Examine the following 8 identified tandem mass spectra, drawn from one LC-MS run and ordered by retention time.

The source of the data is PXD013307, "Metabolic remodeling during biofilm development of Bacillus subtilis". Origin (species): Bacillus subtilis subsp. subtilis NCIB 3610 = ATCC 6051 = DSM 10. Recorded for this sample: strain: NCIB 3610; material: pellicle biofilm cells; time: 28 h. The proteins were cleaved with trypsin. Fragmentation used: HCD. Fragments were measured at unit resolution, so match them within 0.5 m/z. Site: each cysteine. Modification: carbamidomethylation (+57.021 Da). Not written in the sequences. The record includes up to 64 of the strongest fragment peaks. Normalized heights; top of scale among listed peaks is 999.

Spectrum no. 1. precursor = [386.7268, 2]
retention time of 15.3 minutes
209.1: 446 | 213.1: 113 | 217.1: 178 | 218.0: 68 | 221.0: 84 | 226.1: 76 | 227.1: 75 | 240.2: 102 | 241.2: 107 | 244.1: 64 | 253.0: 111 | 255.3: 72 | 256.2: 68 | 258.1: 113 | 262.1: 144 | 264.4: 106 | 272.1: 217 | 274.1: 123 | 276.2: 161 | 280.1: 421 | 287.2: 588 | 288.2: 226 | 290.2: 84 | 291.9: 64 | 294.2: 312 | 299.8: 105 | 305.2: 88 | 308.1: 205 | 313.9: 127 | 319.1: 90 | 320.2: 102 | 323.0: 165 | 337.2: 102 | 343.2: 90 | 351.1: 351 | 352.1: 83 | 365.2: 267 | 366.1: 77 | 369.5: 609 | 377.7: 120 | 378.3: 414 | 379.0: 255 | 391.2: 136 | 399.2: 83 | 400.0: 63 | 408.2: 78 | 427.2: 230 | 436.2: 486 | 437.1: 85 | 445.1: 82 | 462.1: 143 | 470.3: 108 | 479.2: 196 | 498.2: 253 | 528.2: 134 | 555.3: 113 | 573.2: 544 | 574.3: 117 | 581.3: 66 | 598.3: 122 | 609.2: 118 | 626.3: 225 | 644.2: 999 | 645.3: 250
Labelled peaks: y2 +FK = 294.2 | y3 +A = 365.2 | y4 +A = 436.2 | y5 +H = 573.2 | y5^2 = 287.2 | y6 +A = 644.2 | b3 +KAH = 337.2 | b4 +A = 408.2 | b5 +A = 479.2 | b6 +F = 626.3 | b3-H2O = 319.1 | b3-NH3 = 320.2 | b4-NH3 = 391.2 | b6-NH3 = 609.2 | precursor-H2O^2 = 377.7 | y3 M+1 = 366.1 | y4 M+1 = 437.1 | y5 M+1 = 574.3 | y6 M+1 = 645.3
Leading candidate: KAHAAFK - firm, 99%

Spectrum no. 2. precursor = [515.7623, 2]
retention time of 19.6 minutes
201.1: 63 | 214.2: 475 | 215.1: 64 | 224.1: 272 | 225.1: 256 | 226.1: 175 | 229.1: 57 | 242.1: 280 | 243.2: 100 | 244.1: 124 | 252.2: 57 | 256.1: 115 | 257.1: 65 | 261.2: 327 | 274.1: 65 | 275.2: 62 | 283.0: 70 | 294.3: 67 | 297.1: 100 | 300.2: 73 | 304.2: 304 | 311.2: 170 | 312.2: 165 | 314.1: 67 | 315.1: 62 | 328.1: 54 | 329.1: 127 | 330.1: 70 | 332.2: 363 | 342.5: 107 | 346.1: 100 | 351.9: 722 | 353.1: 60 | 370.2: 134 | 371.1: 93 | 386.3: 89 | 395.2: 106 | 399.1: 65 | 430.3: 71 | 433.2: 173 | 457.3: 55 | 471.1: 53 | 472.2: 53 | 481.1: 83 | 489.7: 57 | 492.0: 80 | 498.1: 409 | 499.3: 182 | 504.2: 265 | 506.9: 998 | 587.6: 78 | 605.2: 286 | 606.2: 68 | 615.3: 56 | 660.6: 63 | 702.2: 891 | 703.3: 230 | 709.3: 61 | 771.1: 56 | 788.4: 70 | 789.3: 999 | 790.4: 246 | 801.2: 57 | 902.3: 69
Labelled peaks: y2 +ER = 304.2 | y3 +E = 433.2 | y4 +A = 504.2 | y5 +T = 605.2 | y6 +P = 702.2 | y6^2 = 351.9 | y7 +S = 789.3 | y7^2 = 395.2 | y8 +L = 902.3 | b2 +QL = 242.1 | b3 +S = 329.1 | y7-H2O^2 = 386.3 | b2-H2O = 224.1 | b3-H2O = 311.2 | b7-H2O = 709.3 | a2 = 214.2 | precursor-H2O^2 = 506.9 | y5 M+1 = 606.2 | y6 M+1 = 703.3 | y7 M+1 = 790.4
Leading candidate: QLSPTAEER - firm, 99%

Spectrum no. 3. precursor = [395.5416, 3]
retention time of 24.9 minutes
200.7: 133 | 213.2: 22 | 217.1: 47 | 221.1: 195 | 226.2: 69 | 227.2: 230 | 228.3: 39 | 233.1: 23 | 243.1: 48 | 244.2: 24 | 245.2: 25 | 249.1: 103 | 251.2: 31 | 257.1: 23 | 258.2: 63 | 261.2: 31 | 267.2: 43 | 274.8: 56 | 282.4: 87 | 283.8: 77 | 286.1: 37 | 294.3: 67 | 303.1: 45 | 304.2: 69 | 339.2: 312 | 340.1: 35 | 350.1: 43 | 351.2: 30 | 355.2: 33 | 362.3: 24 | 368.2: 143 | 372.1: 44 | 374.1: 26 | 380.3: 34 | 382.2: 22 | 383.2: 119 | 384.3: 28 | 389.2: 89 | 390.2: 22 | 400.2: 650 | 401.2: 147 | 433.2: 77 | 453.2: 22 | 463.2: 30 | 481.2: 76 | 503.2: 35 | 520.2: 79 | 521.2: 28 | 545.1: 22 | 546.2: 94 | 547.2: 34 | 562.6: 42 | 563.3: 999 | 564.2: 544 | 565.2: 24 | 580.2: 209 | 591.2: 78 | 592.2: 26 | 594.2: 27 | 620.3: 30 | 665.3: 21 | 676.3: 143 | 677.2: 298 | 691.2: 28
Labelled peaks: y3 +NQK = 389.2 | y5 +AM = 591.2 | b3 +TEH = 368.2 | b4 +L = 481.2 | b5 +L = 594.2 | b6 +A = 665.3 | b3-H2O = 350.1 | b4-H2O = 463.2 | y3 M+1 = 390.2 | y5 M+1 = 592.2
Leading candidate: TEHLLAMNQK - good, 90%

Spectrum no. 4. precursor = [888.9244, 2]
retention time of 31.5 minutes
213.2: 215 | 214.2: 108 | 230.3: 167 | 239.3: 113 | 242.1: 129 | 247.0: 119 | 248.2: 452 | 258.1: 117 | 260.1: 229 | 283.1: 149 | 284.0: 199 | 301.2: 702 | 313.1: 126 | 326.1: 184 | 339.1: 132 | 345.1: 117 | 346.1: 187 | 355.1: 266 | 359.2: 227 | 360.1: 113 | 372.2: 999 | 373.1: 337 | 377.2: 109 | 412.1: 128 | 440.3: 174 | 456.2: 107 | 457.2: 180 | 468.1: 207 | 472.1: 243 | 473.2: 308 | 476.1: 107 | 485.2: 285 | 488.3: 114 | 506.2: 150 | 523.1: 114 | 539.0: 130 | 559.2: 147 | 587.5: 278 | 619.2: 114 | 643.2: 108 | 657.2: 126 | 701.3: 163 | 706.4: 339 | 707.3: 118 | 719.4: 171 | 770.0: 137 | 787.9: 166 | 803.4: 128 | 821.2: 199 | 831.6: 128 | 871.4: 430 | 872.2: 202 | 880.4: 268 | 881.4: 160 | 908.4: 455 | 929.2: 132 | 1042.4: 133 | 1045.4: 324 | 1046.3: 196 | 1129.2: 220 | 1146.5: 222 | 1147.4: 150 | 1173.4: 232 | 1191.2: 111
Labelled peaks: y2 +TK = 248.2 | y3 +E = 377.2 | y4 +E = 506.2 | y6 +SL = 706.4 | b3 +NAD = 301.2 | b4 +A = 372.2 | b5 +I = 485.2 | y3-H2O = 359.2 | y4-H2O = 488.3 | y7-NH3 = 803.4 | b3-H2O = 283.1 | b4-NH3 = 355.1 | a5 = 457.2 | b4 M+1 = 373.1 | y6 M+1 = 707.3
Leading candidate: NADAIFTHSNSLEETK - firm, 99%

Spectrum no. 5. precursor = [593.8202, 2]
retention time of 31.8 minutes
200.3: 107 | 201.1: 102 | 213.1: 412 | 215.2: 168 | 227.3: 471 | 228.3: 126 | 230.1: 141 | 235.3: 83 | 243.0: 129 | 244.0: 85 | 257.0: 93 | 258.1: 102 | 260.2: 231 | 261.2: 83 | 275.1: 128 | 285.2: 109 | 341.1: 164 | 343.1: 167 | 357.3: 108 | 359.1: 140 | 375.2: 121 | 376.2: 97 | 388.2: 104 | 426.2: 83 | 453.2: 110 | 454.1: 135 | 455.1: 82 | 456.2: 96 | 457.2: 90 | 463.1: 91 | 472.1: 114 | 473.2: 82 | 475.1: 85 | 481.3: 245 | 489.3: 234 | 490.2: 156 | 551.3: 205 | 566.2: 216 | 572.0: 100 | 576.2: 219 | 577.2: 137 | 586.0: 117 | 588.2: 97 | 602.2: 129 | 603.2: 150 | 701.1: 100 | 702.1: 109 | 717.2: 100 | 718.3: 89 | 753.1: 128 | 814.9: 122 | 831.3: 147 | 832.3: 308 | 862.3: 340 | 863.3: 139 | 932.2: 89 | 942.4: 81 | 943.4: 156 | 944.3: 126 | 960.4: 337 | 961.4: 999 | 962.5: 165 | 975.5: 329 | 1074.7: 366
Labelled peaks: y2 +LK = 260.2 | y3 +D = 375.2 | y4 +N = 489.3 | y5 +I = 602.2 | y6 +D = 717.2 | y6^2 = 359.1 | y7 +N = 831.3 | y8 +E = 960.4 | b2 +II = 227.3 | y8-H2O = 942.4 | b4-NH3 = 453.2
Leading candidate: IIENDINDLK - firm, 99%

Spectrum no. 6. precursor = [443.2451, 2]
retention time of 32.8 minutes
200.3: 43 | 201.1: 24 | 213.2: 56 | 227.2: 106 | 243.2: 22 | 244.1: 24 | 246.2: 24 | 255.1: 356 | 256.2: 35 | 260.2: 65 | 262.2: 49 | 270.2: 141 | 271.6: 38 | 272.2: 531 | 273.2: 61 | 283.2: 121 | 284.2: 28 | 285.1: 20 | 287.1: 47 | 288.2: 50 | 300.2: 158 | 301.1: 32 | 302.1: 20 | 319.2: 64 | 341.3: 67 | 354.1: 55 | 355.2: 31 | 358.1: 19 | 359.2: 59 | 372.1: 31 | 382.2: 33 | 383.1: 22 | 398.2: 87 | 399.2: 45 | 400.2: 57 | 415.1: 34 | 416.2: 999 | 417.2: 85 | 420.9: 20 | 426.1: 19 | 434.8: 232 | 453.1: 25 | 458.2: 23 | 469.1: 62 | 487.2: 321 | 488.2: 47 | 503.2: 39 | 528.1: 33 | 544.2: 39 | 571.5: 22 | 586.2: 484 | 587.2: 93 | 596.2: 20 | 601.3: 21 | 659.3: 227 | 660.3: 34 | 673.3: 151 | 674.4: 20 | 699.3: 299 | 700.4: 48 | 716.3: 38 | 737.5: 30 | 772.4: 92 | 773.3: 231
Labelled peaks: y2 +DK = 262.2 | y3 +G = 319.2 | y4 +P = 416.2 | y5 +A = 487.2 | y6 +V = 586.2 | y7 +L = 699.3 | b2 +WL = 300.2 | y4-H2O = 398.2 | b2-NH3 = 283.2 | a2 = 272.2 | y4 M+1 = 417.2 | y5 M+1 = 488.2 | y6 M+1 = 587.2 | y7 M+1 = 700.4
Leading candidate: WLVAPGDK - firm, 99%

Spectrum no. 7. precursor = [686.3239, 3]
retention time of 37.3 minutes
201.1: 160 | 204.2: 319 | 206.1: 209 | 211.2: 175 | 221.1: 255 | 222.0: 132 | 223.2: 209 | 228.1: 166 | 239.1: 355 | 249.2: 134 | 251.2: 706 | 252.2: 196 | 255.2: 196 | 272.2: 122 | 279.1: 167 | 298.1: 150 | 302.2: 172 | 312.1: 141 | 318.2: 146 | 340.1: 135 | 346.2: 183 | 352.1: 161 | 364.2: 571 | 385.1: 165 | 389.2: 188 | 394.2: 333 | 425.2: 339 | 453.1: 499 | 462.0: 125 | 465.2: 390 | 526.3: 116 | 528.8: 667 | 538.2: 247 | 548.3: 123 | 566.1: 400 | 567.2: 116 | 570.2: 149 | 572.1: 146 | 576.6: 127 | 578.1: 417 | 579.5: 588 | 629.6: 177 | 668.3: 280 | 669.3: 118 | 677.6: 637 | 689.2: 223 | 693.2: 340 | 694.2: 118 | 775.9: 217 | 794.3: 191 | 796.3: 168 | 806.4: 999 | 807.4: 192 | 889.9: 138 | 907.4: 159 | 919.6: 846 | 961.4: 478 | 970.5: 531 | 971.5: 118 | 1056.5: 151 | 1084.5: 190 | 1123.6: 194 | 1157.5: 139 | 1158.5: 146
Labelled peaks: y3 +VDR = 389.2 | y4 +H = 526.3 | y5 +Y = 689.2 | y8 +PAI = 970.5 | y9 +N = 1084.5 | y13^2 = 775.9 | y15^2 +DI = 889.9 | b2 +MF = 279.1 | b3 +D = 394.2 | a2 = 251.2 | y8 M+1 = 971.5
Leading candidate: MFDIEEAHNPAIYHVDR - good, 90%

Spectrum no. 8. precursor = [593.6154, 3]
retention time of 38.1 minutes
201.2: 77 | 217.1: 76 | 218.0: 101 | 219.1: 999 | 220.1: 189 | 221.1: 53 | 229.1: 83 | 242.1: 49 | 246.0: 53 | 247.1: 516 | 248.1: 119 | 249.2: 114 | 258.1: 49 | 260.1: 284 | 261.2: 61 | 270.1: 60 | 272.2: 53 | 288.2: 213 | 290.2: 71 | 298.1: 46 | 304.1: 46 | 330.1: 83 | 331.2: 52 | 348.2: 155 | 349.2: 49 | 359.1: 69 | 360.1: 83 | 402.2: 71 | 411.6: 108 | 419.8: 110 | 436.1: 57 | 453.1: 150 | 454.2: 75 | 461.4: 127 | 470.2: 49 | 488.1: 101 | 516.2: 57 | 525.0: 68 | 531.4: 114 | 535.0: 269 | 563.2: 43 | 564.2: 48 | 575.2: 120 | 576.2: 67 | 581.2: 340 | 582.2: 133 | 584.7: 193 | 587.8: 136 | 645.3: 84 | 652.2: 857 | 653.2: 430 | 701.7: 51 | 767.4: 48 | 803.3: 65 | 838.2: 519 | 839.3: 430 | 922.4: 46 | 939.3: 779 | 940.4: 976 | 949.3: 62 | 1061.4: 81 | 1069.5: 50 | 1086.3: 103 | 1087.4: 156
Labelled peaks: y2 +IK = 260.1 | y5 +EDA = 575.2 | y5^2 = 288.2 | y10 = 1061.4 | y10^2 = 531.4 | y12^2 +DI = 645.3 | y14^2 +MI = 767.4 | b2 +NM = 246.0 | y2-H2O = 242.1 | b2-NH3 = 229.1 | b3-H2O = 359.1 | b3-NH3 = 360.1 | a2 = 218.0
Leading candidate: NMMIDIGADDKEDAIK - good, 90% / EYGDKVFTWAQYDR selected as M+1 - speculative, 5%
More than one peptide fits the precursor and some of the fragments.